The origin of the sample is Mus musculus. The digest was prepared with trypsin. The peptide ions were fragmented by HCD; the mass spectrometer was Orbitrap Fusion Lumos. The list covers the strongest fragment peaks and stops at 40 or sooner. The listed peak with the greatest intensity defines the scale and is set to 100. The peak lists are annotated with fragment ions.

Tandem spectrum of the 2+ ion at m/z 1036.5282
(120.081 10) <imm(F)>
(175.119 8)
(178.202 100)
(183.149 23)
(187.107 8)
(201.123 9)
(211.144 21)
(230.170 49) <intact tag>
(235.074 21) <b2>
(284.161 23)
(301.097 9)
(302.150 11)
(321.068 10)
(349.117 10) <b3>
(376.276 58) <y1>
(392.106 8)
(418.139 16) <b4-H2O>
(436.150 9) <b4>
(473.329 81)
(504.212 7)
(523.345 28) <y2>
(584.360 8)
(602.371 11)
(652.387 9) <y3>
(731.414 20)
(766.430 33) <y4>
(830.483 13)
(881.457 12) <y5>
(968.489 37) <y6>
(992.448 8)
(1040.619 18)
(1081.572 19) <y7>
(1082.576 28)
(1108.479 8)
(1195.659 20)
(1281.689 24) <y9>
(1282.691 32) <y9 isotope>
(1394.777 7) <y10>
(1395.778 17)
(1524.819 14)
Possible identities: {"M(ox)SNSLEISLISDNEFK(tmt)": "confident"}
Share of listed intensity explained: 44%
Bond coverage: 12 of 15
Source protein: Glycerophosphocholine phosphodiesterase GPCPD1 (Gpcpd1, Q8C0L9)
Location: 185-200
Protein's organism: Mus musculus
Neutral mass: 2071.042 Da